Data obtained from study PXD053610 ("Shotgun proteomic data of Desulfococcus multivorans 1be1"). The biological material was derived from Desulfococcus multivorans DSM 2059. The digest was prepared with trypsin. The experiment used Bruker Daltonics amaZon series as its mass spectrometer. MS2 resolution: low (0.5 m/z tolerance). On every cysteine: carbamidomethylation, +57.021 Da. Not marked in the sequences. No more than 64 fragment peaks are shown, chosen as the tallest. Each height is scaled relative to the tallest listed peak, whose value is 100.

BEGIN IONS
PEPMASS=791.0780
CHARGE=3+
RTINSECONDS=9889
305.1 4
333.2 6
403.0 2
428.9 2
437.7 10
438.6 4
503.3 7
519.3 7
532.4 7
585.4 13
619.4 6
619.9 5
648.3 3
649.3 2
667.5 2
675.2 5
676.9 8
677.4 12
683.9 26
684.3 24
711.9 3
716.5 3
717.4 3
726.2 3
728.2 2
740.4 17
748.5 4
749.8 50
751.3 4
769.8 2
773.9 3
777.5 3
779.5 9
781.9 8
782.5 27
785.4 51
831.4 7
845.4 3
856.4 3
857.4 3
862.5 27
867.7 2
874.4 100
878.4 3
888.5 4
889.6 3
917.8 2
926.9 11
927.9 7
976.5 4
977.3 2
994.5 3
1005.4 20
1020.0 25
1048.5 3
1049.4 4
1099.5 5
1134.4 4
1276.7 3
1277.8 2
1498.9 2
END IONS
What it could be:
1. AERPDLITLDLEMPEEWGTR: high, 90%
Modifications: none | Chemical formula: C103H163N27O35S | Error: +25.1 ppm | Matched intensity: 64% | Bond coverage: 8 of 19 | Taxon: Desulfococcus multivorans | Observed mass: 2370.212 Da
Peak annotations:
y3	333.2
y4	519.3
y5	648.3
y7	874.4
y7++	437.7
y8	1005.4
y8++	503.3
y9	1134.4
y14++	845.4
b11++	619.4
b12++	683.9
b13++	749.8
b15++	862.5
b16++	926.9
b17++	1020.0
b18++	1048.5
y7-H2O	856.4
y7-NH3	857.4
b8-H2O	878.4
b13-H2O++	740.4
prec-H2O+++	785.4